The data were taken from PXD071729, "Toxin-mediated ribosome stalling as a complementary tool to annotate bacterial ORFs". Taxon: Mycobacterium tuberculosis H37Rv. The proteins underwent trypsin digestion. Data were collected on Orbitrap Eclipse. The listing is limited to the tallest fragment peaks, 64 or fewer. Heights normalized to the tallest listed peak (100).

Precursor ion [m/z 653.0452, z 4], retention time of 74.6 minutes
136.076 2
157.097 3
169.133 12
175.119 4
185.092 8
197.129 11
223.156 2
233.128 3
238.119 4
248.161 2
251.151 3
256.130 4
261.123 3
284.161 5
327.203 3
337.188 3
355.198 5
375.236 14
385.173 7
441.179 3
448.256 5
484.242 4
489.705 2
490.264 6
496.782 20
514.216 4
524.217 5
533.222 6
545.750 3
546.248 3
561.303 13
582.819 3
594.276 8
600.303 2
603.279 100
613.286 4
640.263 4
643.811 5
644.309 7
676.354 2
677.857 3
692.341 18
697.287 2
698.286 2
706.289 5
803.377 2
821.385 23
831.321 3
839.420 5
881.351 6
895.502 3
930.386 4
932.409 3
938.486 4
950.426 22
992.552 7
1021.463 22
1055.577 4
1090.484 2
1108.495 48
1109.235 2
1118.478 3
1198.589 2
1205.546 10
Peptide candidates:
1) RGHNEGDDPSMTNPYVYDVVDTK | probable, 90%
Chemical formula: C110H165N31O41S; Calculated monoisotopic mass: 2608.1500 Da; Precursor error: +0.7 ppm; Matched intensity: 11%; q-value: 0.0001; Order taken from the database: R1-E5, G6-D8, M11-N13, P14-Y15, D18-D21, T22-K23
Fragment matches: 136.076 [immonium Y] | 248.161 [y2] | 441.179 [b8++] | 489.705 [b9++] | 524.217 [b10-H2O++] | 533.222 [b10++] | 594.276 [b5] | 640.263 [b12-H2O++] | 676.354 [y6] | 697.287 [b13-H2O++] | 706.289 [b13++] | 839.420 [y7] | 881.351 [b8] | 938.486 [y8]
Looks chimeric with: VPSAEEMADSLR/2 at m/z 652.81, with 175.119 [y1] | 197.129 [b2] | 284.161 [b3] | 355.198 [b4] | 375.236 [y3] | 484.242 [b5] | 490.264 [y4] | 561.303 [y5] | 613.286 [b6] | 692.341 [y6] | 821.385 [y7] | 930.386 [b9] | 950.426 [y8] | 1021.463 [y9] | 1108.495 [y10] | 1205.546 [y11]